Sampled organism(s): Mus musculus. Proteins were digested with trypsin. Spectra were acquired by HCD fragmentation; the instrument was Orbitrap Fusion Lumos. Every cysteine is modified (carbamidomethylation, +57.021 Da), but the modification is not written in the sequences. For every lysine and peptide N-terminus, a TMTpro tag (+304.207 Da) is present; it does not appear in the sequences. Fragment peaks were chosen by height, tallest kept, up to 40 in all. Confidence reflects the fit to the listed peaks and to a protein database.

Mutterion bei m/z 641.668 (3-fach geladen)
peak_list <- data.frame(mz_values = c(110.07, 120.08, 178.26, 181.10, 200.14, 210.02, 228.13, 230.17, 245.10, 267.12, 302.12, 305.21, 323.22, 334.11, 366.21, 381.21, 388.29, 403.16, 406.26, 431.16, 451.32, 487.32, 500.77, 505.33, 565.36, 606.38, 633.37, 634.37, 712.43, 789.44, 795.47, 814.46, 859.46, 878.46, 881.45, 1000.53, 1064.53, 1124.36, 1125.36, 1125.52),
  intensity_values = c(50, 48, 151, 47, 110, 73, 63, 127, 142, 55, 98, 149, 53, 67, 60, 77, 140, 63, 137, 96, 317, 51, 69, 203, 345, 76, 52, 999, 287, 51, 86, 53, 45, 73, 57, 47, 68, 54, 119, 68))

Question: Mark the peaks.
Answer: y1 = 451.32, y2 = 565.36, y3 = 712.43, y4 = 859.46, b1 = 406.26, b2 = 505.33, b3 = 634.37, b5 = 878.46, b7 = 1064.53, y4-CH4SO = 795.47, b2-H2O = 487.32, b5-CH4SO = 814.46, b7-CH4SO = 1000.53, a3 = 606.38, int(PM(ox)) = 245.10, int(PM(ox)G) = 302.12, int(M(ox)GE) = 334.11, int(EPM(ox)G) = 431.16, imm. F = 120.08, intact tag = 305.21

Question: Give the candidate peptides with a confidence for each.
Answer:
* TVEPM(ox)GEM(ox)FNK (confidence 0.99)

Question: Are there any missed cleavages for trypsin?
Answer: There are none.

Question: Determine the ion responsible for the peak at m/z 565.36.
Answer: The ion observed at m/z 565.36 is y2. It represents the last 2 residues (NK), charge 1+.

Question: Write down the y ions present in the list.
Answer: y1, y2, y3 and y4.